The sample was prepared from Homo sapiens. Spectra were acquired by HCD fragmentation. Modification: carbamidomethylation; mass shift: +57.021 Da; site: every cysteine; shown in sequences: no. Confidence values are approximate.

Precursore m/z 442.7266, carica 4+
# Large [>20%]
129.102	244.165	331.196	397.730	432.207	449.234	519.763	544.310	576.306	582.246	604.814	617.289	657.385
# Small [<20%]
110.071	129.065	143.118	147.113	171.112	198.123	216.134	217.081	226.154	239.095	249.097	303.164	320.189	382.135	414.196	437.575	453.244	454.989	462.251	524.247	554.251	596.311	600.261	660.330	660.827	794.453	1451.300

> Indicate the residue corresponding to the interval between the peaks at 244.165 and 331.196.
The gap equals 87.031 and corresponds to serine (S), which has a residue mass of 87.032.

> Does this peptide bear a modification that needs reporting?
No.

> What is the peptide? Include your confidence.
KSSEQGLDEHINVSPK - 0.99

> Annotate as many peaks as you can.
147.113 y1, 244.165 y2, 331.196 y3, 544.310 y5, 657.385 y6, 794.453 y7, 397.730 y7^2, 462.251 y8^2, 519.763 y9^2, 576.306 y10^2, 604.814 y11^2, 216.134 b2, 303.164 b3, 432.207 b4, 617.289 b6, 129.102 y1-H2O, 226.154 y2-H2O, 320.189 y6-H2O^2, 453.244 y8-H2O^2, 596.311 y11-NH3^2, 660.330 y12-NH3^2, 198.123 b2-H2O, 414.196 b4-H2O, 600.261 b6-NH3, 143.118 internal-GL-CO, 171.112 internal-GL, 217.081 internal-SE, 382.135 internal-DEH, 110.071 imm. H, 660.827 y12-NH3^2 iso1

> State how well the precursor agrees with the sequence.
By calculation the m/z is 442.7272, which means an error of -1.5 ppm.

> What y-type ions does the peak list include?
y1, y2, y3, y5, y6, y7, y8, y9, y10 and y11.

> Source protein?
Sciellin (SCEL, O95171), residues 462 to 477.